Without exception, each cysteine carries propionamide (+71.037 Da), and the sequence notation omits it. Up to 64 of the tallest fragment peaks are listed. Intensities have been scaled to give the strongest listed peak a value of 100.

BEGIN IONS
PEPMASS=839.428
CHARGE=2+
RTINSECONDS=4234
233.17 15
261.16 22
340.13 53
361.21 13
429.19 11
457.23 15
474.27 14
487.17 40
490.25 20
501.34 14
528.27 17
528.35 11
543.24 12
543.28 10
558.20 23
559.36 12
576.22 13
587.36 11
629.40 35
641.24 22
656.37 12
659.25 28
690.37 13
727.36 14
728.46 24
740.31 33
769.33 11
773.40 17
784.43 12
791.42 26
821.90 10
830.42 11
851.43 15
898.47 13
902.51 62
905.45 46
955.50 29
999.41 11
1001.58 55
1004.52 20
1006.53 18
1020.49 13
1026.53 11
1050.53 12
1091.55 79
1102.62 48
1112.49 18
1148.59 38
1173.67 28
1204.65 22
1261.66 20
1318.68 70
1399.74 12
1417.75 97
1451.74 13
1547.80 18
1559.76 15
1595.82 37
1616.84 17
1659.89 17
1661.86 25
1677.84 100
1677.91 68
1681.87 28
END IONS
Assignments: 1677.84 parent, 902.51 y7, 1001.58 y8, 340.13 b3-H2O, 1102.62 y9, 487.17 b4-H2O, 629.40 y5, 659.25 b6-H2O, 1173.67 y10, 728.46 y6, 558.20 b5-H2O, 501.34 y4, 576.22 b5, 1451.74 y12, 830.42 parent-H2O++
Leading candidate: EPMM(+15.99)ATVCVQQLLK
How sure: 0.98
Also possible: nothing close
Chemical formula: C71H124N18O22S3 | Calculated mass: 1676.8300 Da | Share of listed intensity explained: 33% | Bond coverage: 8 of 13 | Protein: Huntingtin (HTT, P42858) | Protein's organism: Homo sapiens

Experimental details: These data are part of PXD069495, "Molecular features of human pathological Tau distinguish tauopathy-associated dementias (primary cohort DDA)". This one is from Homo sapiens. The sample: material: cerebral cortex; clinical group: chronic traumatic encephalopathy; extract: sarkosyl-insoluble fraction. For digestion, trypsin was used. Measurements were performed with timsTOF Pro as the instrument.